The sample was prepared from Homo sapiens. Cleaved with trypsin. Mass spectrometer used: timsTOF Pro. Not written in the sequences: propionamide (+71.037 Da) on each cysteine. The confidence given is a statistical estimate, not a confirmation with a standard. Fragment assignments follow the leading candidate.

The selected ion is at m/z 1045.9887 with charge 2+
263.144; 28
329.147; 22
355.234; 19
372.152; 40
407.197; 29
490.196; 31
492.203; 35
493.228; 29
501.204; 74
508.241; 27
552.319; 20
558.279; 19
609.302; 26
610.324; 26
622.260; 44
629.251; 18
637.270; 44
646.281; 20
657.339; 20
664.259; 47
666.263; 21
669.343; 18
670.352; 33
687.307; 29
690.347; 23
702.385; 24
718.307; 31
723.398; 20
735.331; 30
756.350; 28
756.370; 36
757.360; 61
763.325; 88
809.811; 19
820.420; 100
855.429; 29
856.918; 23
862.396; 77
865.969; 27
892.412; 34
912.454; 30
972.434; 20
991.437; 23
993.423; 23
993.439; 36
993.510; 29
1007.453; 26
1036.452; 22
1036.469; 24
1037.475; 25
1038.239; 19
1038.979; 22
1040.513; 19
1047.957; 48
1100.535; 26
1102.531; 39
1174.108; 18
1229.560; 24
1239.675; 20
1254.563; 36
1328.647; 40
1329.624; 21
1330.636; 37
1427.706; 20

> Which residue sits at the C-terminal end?
It is lysine (K).

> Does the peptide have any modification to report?
None to report.

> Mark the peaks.
y3	407.20
y4	508.24
y5	609.30
y6	756.35
y7	855.43
y8	912.45
y10	1100.54
y11	1229.56
y12	1328.65
y13	1427.71
b5	372.15
b6	501.20
b7	664.26
b8	763.33
b9	862.40
b10	991.44
a8	735.33
precursor-NH3++	1037.48
internal AGAE	329.15

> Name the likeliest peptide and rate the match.
GDAGAEYVVESTGVFTTMEK
Certainty: 99%

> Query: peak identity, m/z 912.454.
The m/z 912.454 peak is y8, meaning the last 8 residues (GVFTTMEK), charge 1+.

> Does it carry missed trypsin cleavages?
None present.

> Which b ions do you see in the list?
b5, b6, b7, b8, b9 and b10.

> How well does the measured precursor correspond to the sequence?
Compared with the calculated m/z (1045.9830), the error amounts to +5.5 ppm.